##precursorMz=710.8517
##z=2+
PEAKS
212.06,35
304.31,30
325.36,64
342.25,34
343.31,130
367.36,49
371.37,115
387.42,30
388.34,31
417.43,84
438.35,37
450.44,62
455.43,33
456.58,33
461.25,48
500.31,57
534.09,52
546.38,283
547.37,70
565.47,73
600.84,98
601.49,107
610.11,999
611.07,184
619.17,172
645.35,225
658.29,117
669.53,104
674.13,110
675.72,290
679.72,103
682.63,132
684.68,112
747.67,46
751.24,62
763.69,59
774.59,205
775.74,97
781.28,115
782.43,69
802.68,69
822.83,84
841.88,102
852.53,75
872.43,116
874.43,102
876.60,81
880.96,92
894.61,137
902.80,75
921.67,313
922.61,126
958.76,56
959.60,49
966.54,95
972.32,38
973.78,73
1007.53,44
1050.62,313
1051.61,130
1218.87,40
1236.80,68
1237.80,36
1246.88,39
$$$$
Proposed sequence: IAE[Carbamidomethyl]EFEVELER, 0.70; alternatively [Carbamidomethyl]-IAEEFEVELER, 0.15
From protein: Pyruvate carboxylase, mitochondrial (PC, P11498) | Taxon: Homo sapiens | Observed mass: 1419.689 Da
Fragment assignments (first sequence): {"610.11": "y9-H2O++", "1050.62": "y8+", "921.67": "y7+", "546.38": "y4+", "645.35": "y5+", "774.59": "y6+", "619.17": "y9++", "1051.61": "y8+ iso1", "343.31": "a3+", "922.61": "y7+ iso1", "371.37": "b3+", "775.74": "y6+ iso1", "417.43": "y3+", "547.37": "y4+ iso1", "1236.80": "y9+", "500.31": "b4+", "1246.88": "b10+", "1237.80": "y9+ iso1", "304.31": "y2+"}

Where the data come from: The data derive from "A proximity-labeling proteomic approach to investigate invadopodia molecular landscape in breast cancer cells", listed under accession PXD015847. The biological material was derived from Homo sapiens. BioID proximity biotinylation was used to map the in-cell neighbours of the invadopodia protein Tks5 in MDA-MB-231 breast cancer cells seeded on gelatin. Biotinylated proteins captured from cells expressing full-length Tks5-BirA*, PX-domain-deleted Tks5-BirA* (short form, not localized to invadopodia) or BirA* alone were compared by label-free quantification, with biological duplicates each injected three times. The sample: strain: MDA-MB-231; material: cells; extract: avidin pulldown of biotinylated proteins. The protease here was trypsin. The mass spectrometer was LTQ Orbitrap Velos. Fragments were measured at unit resolution, so match them within 0.5 m/z.